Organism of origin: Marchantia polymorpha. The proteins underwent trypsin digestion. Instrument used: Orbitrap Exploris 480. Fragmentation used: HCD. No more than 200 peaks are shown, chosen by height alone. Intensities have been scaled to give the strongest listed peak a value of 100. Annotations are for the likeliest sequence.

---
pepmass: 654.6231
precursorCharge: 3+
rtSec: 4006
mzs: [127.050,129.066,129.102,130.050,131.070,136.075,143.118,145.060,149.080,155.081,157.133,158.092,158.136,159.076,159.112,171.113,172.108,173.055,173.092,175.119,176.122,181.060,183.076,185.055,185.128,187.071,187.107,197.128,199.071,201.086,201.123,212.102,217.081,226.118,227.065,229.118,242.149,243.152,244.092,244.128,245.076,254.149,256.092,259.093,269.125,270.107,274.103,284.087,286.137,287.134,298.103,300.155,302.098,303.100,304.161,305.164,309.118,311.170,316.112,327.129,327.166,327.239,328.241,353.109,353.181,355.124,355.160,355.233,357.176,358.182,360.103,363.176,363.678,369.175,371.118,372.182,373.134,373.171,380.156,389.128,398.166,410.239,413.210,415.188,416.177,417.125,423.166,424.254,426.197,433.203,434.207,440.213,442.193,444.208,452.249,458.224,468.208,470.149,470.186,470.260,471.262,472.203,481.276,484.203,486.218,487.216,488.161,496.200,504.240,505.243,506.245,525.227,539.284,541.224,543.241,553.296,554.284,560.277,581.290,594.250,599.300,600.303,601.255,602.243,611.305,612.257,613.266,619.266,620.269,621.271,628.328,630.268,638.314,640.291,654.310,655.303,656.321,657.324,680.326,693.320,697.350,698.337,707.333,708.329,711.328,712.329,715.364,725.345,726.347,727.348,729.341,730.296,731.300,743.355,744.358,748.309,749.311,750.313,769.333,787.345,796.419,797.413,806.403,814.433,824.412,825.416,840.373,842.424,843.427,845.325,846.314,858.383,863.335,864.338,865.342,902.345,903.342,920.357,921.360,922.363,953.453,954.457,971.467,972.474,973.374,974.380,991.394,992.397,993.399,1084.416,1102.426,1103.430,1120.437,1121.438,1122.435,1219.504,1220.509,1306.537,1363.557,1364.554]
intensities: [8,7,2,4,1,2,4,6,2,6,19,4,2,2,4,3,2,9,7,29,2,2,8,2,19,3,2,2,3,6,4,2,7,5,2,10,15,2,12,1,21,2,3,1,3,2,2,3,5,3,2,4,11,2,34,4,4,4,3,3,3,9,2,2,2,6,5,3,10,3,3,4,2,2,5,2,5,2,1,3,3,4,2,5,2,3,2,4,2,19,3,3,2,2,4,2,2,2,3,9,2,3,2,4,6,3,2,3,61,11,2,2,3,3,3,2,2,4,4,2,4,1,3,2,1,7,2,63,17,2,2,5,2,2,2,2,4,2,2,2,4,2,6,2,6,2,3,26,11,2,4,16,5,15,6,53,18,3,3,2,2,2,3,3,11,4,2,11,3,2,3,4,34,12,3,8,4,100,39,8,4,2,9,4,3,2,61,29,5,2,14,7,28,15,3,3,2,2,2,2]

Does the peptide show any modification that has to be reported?
No, none.

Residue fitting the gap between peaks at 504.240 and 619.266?
The match is aspartate (D): gap 115.026, residue mass 115.027.

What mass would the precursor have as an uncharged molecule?
The m/z less the proton mass (1.00728), all multiplied by 3, is 1960.847 Da.

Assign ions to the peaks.
175.119 y1+ +R, 304.161 y2+ +E, 433.203 y3+ +E, 504.240 y4+ +A, 619.266 y5+ +D, 748.309 y6+ +E, 863.335 y7+ +D, 920.357 y8+ +G, 991.394 y9+ +A, 496.200 y9++, 1120.437 y10+ +E, 1219.504 y11+ +V, 1306.537 y12+ +S, 1363.557 y13+ +G, 185.128 b2+ +LA, 242.149 b3+ +G, 355.233 b4+ +L, 470.260 b5+ +D, 599.300 b6+ +E, 656.321 b7+ +G, 743.355 b8+ +S, 842.424 b9+ +V, 971.467 b10+ +E, 158.092 y1-NH3+, 287.134 y2-NH3+, 415.188 y3-H2O+, 416.177 y3-NH3+, 601.255 y5-H2O+, 602.243 y5-NH3+, 730.296 y6-H2O+, 845.325 y7-H2O+, 846.314 y7-NH3+, 423.166 y7-H2O++, 902.345 y8-H2O+, 973.374 y9-H2O+, 1102.426 y10-H2O+, 452.249 b5-H2O+, 581.290 b6-H2O+, 638.314 b7-H2O+, 725.345 b8-H2O+, 824.412 b9-H2O+, 953.453 b10-H2O+, 157.133 a2+, 327.239 a4+, 628.328 a7+, 715.364 a8+, 814.433 a9+, 127.050 GS-H2O internal, 129.066 AG internal, 143.118 GL-CO internal, 145.060 GS internal, 159.076 EG-CO internal, 159.112 SV-CO internal, 171.113 GL internal, 173.055 GD internal, 173.092 EA-CO internal, 183.076 EA-H2O internal, 187.071 EG internal, 187.107 SV internal, 201.086 EA internal, 201.123 LD-CO internal, 217.081 DE-CO internal, 226.118 GSV-H2O internal, 227.065 DE-H2O internal, 229.118 LD internal, 244.092 AGD internal, 244.128 GSV internal, 245.076 DE internal, 256.092 EGS-H2O internal, 259.093 EE internal, 274.103 EGS internal, 284.087 DEG-H2O internal, 286.137 GLD internal, 298.103 EDA-H2O internal, 300.155 VEA internal, 302.098 DEG internal, 316.112 EDA internal, 357.176 AGLD internal, 360.103 DED internal, 373.134 EAGD internal, 373.171 EGSV internal, 389.128 DEGS internal, 417.125 GDED internal, 158.136 a2+ isotope, 176.122 y1+ isotope, 243.152 b3+ isotope, 303.100 DEG internal isotope, 305.164 y2+ isotope, 328.241 a4+ isotope, 358.182 AGLD internal isotope, 434.207 y3+ isotope, 471.262 b5+ isotope, 505.243 y4+ isotope, 506.245 y4+ 2nd isotope, 600.303 b6+ isotope, 620.269 y5+ isotope, 621.271 y5+ 2nd isotope, 657.324 b7+ isotope, 726.347 b8-H2O+ isotope, 727.348 b8-H2O+ 2nd isotope, 731.300 y6-H2O+ isotope, 744.358 b8+ isotope, 749.311 y6+ isotope, 750.313 y6+ 2nd isotope, 825.416 b9-H2O+ isotope, 843.427 b9+ isotope, 864.338 y7+ isotope, 865.342 y7+ 2nd isotope, 903.342 y8-H2O+ isotope, 921.360 y8+ isotope, 922.363 y8+ 2nd isotope, 954.457 b10-H2O+ isotope, 972.474 b10+ isotope, 974.380 y9-H2O+ isotope, 992.397 y9+ isotope, 993.399 y9+ 2nd isotope, 1103.430 y10-H2O+ isotope, 1121.438 y10+ isotope, 1122.435 y10+ 2nd isotope, 1220.509 y11+ isotope, 1364.554 y13+ isotope

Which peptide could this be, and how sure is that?
- LAGLDEGSVEAGDEDAEER (prob. 99%)